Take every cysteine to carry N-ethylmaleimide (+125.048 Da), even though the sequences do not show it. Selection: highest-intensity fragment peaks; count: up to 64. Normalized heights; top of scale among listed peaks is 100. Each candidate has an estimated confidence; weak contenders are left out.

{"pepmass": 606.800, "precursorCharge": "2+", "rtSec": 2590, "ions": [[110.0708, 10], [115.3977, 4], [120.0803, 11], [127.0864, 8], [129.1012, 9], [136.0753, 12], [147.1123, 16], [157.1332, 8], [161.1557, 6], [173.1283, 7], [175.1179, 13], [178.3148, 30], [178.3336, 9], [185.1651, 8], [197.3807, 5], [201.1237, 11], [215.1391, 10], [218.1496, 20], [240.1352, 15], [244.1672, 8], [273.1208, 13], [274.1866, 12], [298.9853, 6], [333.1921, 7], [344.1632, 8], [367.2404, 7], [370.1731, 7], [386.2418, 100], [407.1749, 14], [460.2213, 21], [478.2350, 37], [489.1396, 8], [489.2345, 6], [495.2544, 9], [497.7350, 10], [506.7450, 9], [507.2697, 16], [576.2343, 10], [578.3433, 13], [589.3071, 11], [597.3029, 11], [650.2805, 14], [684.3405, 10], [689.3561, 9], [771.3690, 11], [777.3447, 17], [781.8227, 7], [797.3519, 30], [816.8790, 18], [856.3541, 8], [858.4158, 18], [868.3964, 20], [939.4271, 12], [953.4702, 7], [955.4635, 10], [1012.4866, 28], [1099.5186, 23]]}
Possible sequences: {"LSGPSSSATMFK": "secure"}
Mods: none
Molecular formula: C52H85N13O18S
Monoisotopic mass: 1211.5856 Da
Matched intensity: 28%
Bonds covered: 8 of 11
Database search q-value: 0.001
Neutral mass: 1211.585 Da
Order not fixed by the main ion series: A8-F11
Fragment assignments: Imm-F (120.0803), y1 (147.1123), a2 (173.1283), b2 (201.1237), b3-H2O (240.1352), y9^2+ (478.2350), y10-H2O^2+ (497.7350), y10^2+ (506.7450), y5 (597.3029), y6 (684.3405), y7 (771.3690), y8 (858.4158), y9 (955.4635), y10 (1012.4866), y11 (1099.5186)

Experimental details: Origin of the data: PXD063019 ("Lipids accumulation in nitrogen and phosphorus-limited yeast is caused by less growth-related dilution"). Species in the dataset: Yarrowia lipolytica and Rhodotorula toruloides. Digested with trypsin. Fragmentation = HCD.